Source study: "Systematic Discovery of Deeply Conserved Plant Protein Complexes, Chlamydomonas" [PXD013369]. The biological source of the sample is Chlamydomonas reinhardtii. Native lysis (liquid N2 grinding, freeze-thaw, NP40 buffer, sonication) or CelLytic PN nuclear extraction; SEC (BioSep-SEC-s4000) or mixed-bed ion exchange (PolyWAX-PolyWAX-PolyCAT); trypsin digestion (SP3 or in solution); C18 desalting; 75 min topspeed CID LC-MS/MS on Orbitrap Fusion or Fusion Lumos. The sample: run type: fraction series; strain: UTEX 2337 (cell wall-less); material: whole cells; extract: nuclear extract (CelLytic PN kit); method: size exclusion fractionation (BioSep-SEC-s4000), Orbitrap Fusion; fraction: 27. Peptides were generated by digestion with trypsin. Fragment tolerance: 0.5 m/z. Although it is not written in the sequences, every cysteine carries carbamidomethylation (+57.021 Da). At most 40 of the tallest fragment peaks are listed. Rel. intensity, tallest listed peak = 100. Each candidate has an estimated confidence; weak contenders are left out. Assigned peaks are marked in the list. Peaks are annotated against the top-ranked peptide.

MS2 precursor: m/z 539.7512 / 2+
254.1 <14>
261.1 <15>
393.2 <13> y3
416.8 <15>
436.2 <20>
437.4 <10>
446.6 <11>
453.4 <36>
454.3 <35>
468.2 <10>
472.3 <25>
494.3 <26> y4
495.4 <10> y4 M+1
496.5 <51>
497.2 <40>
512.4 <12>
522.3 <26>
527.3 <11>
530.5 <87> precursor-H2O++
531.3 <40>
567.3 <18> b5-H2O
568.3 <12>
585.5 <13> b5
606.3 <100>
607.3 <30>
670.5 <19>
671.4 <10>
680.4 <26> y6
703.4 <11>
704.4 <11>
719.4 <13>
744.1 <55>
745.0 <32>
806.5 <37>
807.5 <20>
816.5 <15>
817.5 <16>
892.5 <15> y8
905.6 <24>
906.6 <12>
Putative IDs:
  WPDDATAFR 98%
Elemental formula: C49H67N13O15
Calculated monoisotopic mass: 1077.4880 Da
Precursor error: -0.1 ppm
Matched intensity: 21%
Cleavages seen: 4 of 8
From protein: U3 small nucleolar RNA-associated protein 22 (CHLRE_07g332800v5, A0A2K3DK03)
Species: Chlamydomonas reinhardtii
Measured neutral mass: 1077.488 Da
Order not shown by the fragments: P2-D3, D4-A5, A7-R9